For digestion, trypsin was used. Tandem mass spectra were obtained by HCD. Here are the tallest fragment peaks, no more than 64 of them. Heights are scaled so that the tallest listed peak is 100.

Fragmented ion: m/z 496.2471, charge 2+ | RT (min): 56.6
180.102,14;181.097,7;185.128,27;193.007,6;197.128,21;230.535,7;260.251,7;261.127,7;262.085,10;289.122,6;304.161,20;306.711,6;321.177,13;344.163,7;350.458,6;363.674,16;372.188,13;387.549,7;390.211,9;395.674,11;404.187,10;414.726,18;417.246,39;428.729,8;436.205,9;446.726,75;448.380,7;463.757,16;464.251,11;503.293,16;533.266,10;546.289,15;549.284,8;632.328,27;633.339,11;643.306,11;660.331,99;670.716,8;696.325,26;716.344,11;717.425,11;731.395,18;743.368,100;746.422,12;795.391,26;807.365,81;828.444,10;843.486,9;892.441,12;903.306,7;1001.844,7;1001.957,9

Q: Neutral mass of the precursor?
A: Mass (neutral) 990.480 Da, computed as (m/z − 1.00728) × 2.

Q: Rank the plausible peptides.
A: ALM(+15.99)NELER
Posterior probability: 0.99

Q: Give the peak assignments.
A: {"743.368": "y6-CH4SO", "660.331": "y5", "807.365": "y6", "417.246": "y3", "185.128": "b2", "304.161": "y2", "546.289": "y4", "372.188": "y6-CH4SO^2+", "395.674": "y6-NH3^2+", "643.306": "y5-NH3", "464.251": "p-CH4SO^2+", "404.187": "y6^2+"}
Another precursor seems to contribute: VPVM(+15.99)IDSSK [z=2] - b2 197.128, y3 321.177, y4 436.205, y5 549.284, y6 696.325, y7 795.391, y8 892.441